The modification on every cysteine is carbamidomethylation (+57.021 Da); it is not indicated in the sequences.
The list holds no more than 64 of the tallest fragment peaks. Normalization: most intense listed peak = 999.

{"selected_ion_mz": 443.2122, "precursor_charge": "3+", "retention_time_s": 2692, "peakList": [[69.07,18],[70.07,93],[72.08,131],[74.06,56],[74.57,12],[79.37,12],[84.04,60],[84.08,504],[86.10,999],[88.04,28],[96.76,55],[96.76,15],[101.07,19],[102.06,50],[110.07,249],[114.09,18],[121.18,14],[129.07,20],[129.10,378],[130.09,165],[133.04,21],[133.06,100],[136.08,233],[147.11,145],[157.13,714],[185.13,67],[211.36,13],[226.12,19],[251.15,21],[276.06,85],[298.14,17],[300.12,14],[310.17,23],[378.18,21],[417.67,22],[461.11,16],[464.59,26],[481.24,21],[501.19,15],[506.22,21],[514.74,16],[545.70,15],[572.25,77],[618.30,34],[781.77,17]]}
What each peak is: 147.11 (y1) | 74.06 (y1²⁺) | 310.17 (y2) | 481.24 (y4) | 618.30 (y5) | 378.18 (y6²⁺) | 514.74 (y8²⁺) | 572.25 (y9²⁺) | 185.13 (b2) | 129.10 (y1-H2O) | 130.09 (y1-NH3) | 506.22 (y8-NH3²⁺) | 157.13 (a2) | 251.15 (int(LH)) | 276.06 (int(DC)) | 84.08 (imm. K-NH3) | 86.10 (imm. L/I) | 88.04 (imm. D) | 110.07 (imm. H) | 133.04 (imm. C(cam)) | 136.08 (imm. Y)
Candidates, best first:
#1 AIDCLHHNGYK, very strong, 99%
Chemical formula: C57H86N18O17S; Matched intensity: 83%; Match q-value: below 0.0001; Neutral mass: 1326.615 Da; Order not shown by the fragments: A1-I2, C4-L5, N8-G9

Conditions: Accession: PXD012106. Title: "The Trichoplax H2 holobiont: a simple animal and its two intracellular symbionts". The sample material stems from Trichoplax sp. H2. Experimental condition: material: whole animals. Proteins were cut into peptides with trypsin. Fragmentation by HCD; spectra measured on Q Exactive.